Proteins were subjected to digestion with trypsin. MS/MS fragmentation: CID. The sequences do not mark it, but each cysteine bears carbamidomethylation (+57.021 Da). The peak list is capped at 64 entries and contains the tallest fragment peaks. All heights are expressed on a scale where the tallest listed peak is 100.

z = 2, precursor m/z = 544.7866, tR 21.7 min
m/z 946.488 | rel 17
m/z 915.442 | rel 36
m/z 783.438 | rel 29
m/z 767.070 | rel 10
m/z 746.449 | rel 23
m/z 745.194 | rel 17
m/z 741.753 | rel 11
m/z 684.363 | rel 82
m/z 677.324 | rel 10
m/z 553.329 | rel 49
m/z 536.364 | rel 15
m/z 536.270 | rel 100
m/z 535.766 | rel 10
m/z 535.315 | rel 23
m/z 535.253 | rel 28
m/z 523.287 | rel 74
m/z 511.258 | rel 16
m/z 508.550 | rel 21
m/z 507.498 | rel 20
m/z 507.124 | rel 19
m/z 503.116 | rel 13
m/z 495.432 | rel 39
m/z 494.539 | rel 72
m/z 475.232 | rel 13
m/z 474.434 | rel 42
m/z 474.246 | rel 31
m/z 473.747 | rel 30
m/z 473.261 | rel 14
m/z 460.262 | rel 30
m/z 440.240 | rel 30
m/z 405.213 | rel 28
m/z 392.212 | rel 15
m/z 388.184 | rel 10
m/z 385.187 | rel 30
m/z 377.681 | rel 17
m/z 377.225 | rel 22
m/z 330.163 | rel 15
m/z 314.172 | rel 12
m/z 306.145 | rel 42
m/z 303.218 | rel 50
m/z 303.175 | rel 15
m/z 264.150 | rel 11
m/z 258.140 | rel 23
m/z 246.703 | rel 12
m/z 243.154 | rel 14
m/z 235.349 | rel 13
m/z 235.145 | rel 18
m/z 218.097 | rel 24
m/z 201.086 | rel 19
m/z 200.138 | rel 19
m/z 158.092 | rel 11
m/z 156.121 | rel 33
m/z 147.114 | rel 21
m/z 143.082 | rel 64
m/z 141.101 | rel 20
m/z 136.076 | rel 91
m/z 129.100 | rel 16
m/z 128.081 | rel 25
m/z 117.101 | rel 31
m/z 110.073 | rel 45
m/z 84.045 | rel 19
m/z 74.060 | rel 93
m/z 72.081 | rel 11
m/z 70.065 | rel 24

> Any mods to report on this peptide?
Yes, report carbamylation on the N-terminus.

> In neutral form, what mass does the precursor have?
Subtract 1.00728 from the m/z and multiply the result by 2: 1087.559 Da.

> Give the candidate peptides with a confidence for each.
(carb)-VYVMLHQR - very likely

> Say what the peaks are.
y2 at 303.175 | y3 at 440.240 | y4 at 553.329 | y5 at 684.363 | y6 at 783.438 | y6²⁺ at 392.212 | y7 at 946.488 | y7²⁺ at 473.747 | b1 at 143.082 | b2 at 306.145 | b3 at 405.213 | y1-NH3 at 158.092 | a3 at 377.225 | parent-NH3²⁺ at 536.270 | V immonium at 72.081 | Q-NH3 immonium at 84.045 | H immonium at 110.073 | Y immonium at 136.076 | y7²⁺+i at 474.246

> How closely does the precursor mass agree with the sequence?
The theoretical value, m/z 544.7871, yields a relative error of -1.0 ppm.

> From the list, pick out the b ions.
b1, b2 and b3.

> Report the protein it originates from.
Zona pellucida binding protein (ZPBP, A0A3Q2GWC0), residues 205 to 212.

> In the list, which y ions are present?
y2, y3, y4, y5, y6 and y7.